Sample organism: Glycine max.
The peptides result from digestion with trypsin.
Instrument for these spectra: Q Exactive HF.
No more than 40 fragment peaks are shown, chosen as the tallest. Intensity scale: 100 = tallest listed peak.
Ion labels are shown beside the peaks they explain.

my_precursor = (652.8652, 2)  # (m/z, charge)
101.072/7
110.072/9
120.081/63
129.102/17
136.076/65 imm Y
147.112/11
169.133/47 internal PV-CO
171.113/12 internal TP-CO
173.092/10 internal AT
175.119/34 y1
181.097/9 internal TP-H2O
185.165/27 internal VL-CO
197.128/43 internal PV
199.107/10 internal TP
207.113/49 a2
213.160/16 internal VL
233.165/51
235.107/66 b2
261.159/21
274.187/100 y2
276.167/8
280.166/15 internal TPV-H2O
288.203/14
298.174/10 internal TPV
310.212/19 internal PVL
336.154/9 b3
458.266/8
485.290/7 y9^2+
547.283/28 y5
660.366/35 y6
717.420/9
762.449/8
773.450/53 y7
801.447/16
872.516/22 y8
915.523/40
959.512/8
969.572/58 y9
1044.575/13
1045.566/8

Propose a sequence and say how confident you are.
YATPVLLSADVR
Estimated probability: 99%

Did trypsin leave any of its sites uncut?
No missed cleavages.

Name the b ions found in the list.
b2 and b3.